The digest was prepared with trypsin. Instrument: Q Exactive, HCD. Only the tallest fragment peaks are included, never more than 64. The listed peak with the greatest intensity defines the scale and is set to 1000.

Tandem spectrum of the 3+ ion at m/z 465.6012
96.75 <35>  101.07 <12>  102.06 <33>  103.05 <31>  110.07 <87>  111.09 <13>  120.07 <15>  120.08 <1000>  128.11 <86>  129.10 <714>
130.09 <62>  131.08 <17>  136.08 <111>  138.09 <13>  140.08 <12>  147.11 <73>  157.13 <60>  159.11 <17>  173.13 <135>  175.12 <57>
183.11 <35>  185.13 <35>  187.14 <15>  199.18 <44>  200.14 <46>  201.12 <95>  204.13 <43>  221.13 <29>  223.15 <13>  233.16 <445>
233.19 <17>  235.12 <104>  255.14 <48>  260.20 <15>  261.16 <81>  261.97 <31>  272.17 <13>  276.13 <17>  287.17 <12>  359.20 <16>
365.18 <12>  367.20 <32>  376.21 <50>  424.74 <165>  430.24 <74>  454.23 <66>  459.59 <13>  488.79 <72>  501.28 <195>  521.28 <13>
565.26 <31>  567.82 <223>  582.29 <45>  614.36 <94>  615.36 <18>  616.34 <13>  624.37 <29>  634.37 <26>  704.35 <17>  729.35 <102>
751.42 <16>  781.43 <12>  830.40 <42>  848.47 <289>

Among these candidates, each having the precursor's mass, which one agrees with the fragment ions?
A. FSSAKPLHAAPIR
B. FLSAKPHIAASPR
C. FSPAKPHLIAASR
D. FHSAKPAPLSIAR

It is B, FLSAKPHIAASPR.

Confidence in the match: firm
Interpreted peaks: {"y1": 175.12, "y2": 272.17, "y3": 359.20, "y4": 430.24, "y5": 501.28, "y6": 614.36, "y7": 751.42, "y7(2+)": 376.21, "y8": 848.47, "y8(2+)": 424.74, "y9(2+)": 488.79, "y11(2+)": 567.82, "y12(2+)": 624.37, "b2": 261.16, "b7": 781.43, "y2-17": 255.14, "y12-18(2+)": 615.36, "a2": 233.16, "precursor-18(3+)": 459.59, "internal IA-28": 157.13, "internal LS-28": 173.13, "internal LS-18": 183.11, "internal IA": 185.13, "internal AK": 200.14, "internal LS": 201.12, "internal PH": 235.12, "internal SAK": 287.17, "imm. H": 110.07, "imm. F": 120.08}